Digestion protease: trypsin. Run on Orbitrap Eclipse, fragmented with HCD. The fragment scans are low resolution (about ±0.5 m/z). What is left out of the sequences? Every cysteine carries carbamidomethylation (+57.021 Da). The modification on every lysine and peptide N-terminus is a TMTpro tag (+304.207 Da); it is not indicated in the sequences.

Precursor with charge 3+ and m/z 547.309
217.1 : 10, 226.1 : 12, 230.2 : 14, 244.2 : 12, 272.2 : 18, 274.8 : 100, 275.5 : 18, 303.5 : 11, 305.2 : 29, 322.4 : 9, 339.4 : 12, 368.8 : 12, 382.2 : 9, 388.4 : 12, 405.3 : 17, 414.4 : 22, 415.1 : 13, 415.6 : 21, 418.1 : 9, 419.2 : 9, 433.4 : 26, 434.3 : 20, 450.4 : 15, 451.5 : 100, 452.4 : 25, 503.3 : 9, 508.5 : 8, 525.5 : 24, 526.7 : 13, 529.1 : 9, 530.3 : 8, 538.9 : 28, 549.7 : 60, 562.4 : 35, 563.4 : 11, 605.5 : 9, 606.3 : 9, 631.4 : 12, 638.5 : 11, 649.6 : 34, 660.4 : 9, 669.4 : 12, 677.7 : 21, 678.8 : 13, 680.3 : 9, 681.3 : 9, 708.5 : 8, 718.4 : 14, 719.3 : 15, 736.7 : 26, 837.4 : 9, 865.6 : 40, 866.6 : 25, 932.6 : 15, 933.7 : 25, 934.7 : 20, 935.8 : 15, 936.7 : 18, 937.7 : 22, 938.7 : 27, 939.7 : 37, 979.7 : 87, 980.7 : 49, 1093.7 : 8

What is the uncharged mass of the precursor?
It is 1638.905 Da, since (m/z − 1.00728) × 3 gives that value.

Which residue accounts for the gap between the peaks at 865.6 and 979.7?
The two peaks differ by 114.1; this matches asparagine (N), residue mass 114.0.

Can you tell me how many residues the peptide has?
Residues: 9.

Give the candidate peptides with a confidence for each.
1. QESSENLPK (prob. 0.99)

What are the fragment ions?
y2^2 at 274.8 | b4^2 at 368.8 | y4^2 at 388.4 | y1 at 451.5 | y1 M+1 at 452.4 | b2 at 562.4 | b2 M+1 at 563.4 | b3 at 649.6 | b5 at 865.6 | b5 M+1 at 866.6 | b6 at 979.7 | b6 M+1 at 980.7